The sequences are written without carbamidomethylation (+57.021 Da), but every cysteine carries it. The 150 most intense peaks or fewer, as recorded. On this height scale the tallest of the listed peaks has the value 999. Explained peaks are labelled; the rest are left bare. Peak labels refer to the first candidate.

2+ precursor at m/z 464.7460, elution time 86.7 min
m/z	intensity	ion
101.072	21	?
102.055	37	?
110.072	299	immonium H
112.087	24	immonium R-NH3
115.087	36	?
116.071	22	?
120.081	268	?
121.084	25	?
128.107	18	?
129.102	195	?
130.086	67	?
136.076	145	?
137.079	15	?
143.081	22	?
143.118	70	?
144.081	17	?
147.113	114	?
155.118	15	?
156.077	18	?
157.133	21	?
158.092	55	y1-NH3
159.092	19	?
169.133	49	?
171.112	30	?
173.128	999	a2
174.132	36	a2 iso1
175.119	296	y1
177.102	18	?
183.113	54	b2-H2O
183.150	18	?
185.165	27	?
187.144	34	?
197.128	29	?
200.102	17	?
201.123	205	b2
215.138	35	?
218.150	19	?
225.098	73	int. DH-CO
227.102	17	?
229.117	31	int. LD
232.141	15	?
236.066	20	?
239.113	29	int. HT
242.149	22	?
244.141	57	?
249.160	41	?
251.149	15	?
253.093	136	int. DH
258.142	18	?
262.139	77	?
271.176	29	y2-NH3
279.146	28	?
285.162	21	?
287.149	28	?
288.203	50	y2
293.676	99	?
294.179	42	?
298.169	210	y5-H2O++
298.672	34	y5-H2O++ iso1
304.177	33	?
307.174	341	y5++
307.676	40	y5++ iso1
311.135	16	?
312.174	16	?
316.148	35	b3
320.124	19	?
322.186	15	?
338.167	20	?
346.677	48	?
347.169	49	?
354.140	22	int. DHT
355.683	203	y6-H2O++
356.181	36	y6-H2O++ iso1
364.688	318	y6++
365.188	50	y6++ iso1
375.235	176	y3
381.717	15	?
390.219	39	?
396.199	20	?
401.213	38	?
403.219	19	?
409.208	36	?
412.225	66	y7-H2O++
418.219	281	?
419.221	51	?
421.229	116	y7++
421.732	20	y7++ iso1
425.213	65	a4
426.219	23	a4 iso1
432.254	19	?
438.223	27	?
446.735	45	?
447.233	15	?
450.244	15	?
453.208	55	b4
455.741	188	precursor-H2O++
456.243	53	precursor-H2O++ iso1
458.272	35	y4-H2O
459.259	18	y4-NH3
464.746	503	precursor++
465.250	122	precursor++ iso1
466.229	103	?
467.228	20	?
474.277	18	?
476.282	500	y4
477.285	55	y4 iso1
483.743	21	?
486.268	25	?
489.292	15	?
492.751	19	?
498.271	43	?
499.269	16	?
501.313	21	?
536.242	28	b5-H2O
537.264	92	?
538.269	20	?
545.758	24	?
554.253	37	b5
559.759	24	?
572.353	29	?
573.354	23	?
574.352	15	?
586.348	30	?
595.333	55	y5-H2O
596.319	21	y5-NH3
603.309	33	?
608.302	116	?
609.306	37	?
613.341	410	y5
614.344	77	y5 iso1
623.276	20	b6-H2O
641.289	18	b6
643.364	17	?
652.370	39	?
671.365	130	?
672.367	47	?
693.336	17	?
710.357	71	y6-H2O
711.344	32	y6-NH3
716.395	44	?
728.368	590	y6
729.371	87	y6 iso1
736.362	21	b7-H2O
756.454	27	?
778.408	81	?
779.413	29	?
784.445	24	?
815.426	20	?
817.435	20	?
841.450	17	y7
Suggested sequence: SLDHTSIR [secure, 99%]
PTMs: none | Molecular formula: C38H65N13O14 | Matched intensity: 64% | Backbone bonds with an ion: 7 of 7 | Taxon: Mus musculus | Neutral mass: 927.477 Da | Peptide ends: one end was not made by the enzyme | Residues whose order the peaks leave open: none

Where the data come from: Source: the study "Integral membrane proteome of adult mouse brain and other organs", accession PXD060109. In terms of species, the sample is from Mus musculus. Experimental condition: genotype: wild type; material: skeletal muscle; extract: integral membrane fraction (carbonate-extracted); time: adult. For digestion, trypsin was used.